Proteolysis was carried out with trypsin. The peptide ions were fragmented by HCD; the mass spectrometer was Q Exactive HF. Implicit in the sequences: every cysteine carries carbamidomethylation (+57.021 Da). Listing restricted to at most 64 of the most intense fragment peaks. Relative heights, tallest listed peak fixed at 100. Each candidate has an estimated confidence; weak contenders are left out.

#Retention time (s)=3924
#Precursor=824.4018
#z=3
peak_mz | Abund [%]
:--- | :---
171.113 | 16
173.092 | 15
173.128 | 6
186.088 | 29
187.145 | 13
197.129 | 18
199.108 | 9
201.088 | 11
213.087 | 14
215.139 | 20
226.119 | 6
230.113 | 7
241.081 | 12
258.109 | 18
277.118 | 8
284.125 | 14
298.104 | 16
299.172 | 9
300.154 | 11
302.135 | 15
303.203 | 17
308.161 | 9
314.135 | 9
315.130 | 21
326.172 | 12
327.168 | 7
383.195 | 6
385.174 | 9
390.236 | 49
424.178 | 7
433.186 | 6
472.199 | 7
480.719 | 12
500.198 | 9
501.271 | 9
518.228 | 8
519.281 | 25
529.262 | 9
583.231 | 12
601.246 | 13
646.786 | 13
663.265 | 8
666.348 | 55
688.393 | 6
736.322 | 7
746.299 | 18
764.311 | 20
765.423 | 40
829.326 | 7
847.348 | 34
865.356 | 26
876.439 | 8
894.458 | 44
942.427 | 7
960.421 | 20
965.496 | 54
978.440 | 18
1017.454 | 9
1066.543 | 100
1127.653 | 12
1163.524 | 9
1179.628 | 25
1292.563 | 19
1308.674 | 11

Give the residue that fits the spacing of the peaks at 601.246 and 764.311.
The gap comes to 163.065. The residue that fits is tyrosine (Y), residue mass 163.063.

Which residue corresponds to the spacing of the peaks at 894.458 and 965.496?
They sit 71.038 apart, and that matches alanine (A) (residue mass 71.037).

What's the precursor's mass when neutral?
2470.184 Da, where the mass equals 3 times (m/z − 1.00728).

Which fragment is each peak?
1066.543 -> y10, 666.348 -> y6, 965.496 -> y9, 390.236 -> y4, 894.458 -> y8, 765.423 -> y7, 847.348 -> b8-18, 186.088 -> int(GQ), 865.356 -> b8, 519.281 -> y5, 1179.628 -> y11, 315.130 -> int(GQE), 764.311 -> b7, 215.139 -> int(TL), 1292.563 -> b12, 258.109 -> int(QE), 197.129 -> int(TL-18), 746.299 -> b7-18, 978.440 -> b9, 303.203 -> y3, 171.113 -> a2, 173.092 -> int(TA), 302.135 -> int(TAE), 284.125 -> int(PDA), 213.087 -> int(PD), 601.246 -> b6, 187.145 -> int(TL-28), 583.231 -> b6-18, 1308.674 -> y12, 201.088 -> int(AE), 300.154 -> int(AEV), 501.271 -> y5-18, 314.135 -> b3, 299.172 -> int(LGQ), 1163.524 -> b11, 500.198 -> int(PDASE), 199.108 -> b2, 1017.454 -> b10-18, 385.174 -> b4, 277.118 -> int(FE), 876.439 -> y8-18, 663.265 -> int(PDASEY), 472.199 -> b5, 230.113 -> int(QE-28)

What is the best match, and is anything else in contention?
TPDASEYTLGQEITAEVFESGVK - very strong

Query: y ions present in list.
y3, y4, y5, y6, y7, y8, y9, y10, y11 and y12.

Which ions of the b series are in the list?
b2, b3, b4, b5, b6, b7, b8, b9, b11 and b12.

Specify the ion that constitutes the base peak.
The peak at m/z 1066.543 belongs to y10, i.e. the last 10 residues (TAEVFESGVK), charge 1+.